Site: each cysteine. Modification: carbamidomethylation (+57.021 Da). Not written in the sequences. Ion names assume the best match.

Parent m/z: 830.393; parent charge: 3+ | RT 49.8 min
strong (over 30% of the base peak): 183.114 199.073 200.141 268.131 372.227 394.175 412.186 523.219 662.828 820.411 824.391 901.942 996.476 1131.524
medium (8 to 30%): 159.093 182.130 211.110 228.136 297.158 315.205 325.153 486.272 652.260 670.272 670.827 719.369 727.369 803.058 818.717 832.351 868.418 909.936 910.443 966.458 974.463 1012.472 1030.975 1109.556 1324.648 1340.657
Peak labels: y3 315.21, y4 372.23, y5 486.27, y9 1012.47, y12 1340.66, y12^2 670.83, y13^2 727.37, y14^2 820.41, y15^2 901.94, y16^2 966.46, y20^2 1131.52, b2 228.14, b2-NH3 211.11, b3-NH3 268.13, b4-NH3 325.15, b5-NH3 412.19, b7-NH3 670.27, b8-H2O 832.35, a2 200.14, prec-H2O^3 824.39, immonium W 159.09
Potential peptides:
1) QVGGSEEYWLSQIQNHM(ox)NGPAK	moderate, 65%
2) QVGGSEEYW(ox)LSQIQNHMNGPAK	very low, 35%
Too few site-determining ions to place the modification firmly.
From protein: Activity-regulated cytoskeleton-associated protein (ARC, Q7LC44)
Location: 230-251
Organism: Homo sapiens
Measured neutral mass: 2488.157 Da

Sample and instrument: Sample from Homo sapiens. Cleavage enzyme: trypsin. Acquired with HCD fragmentation.